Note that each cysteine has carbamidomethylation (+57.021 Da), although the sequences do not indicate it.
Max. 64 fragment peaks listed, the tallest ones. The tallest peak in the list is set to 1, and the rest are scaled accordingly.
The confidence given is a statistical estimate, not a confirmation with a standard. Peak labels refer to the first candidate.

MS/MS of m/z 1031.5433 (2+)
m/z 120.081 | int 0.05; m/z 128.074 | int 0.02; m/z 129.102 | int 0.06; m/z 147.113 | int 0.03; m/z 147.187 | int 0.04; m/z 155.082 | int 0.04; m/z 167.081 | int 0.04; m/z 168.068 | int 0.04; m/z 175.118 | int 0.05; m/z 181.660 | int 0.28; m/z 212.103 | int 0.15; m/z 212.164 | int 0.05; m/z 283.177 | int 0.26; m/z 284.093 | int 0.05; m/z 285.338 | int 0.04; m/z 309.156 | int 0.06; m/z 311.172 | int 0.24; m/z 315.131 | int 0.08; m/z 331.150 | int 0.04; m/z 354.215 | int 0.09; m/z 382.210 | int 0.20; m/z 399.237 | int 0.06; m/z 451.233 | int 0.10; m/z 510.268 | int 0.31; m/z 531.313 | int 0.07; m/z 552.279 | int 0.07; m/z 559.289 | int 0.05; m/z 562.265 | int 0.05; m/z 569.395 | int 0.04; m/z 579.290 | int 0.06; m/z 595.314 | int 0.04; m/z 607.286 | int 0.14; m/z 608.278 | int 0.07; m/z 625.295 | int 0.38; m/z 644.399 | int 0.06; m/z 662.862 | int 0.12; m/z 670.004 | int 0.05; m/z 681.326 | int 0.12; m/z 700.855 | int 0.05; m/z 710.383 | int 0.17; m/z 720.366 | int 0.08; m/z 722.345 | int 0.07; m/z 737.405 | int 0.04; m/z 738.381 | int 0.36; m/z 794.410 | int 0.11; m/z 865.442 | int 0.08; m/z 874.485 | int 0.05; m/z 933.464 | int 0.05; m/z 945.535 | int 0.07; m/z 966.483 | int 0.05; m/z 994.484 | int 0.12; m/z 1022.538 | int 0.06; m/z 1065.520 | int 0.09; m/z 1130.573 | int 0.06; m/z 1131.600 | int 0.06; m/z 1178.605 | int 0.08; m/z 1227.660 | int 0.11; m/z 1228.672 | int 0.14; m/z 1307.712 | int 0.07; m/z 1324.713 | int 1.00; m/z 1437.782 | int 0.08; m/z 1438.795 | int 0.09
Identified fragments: [(129.102, "y1-H2O"), (147.113, "y1"), (155.082, "b2"), (212.103, "b3"), (283.177, "a4"), (309.156, "internal-PPN"), (311.172, "b4"), (315.131, "internal-AQD"), (354.215, "a5"), (382.210, "b5"), (451.233, "internal-PPNAA"), (510.268, "b6"), (531.313, "y5"), (552.279, "internal-PPNAAT"), (607.286, "b7-H2O"), (625.295, "b7"), (644.399, "y6"), (662.862, "y13++"), (710.383, "a8"), (720.366, "b8-H2O"), (738.381, "b8"), (874.485, "y8"), (945.535, "y9"), (1022.538, "parent-H2O++"), (1227.660, "y12"), (1228.672, "y12 13C"), (1324.713, "y13"), (1437.782, "y14"), (1438.795, "y14 13C")]
Possible peptides:
- PGGVAQDLPPNAATEIAEALK - 99%
Mods: none
Calculated mass: 2061.0742 Da
Precursor error: -1.1 ppm
Bonds covered: 13 of 20
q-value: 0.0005
Species: Mycobacterium tuberculosis

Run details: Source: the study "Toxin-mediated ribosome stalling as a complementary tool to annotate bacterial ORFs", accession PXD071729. The sample analysed here came from Mycobacterium tuberculosis H37Rv. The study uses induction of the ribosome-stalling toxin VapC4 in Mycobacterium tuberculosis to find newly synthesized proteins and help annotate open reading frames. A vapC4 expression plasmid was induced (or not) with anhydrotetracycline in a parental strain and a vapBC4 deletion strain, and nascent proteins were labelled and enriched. Cleaved with trypsin. Note that the instrument was Orbitrap Eclipse.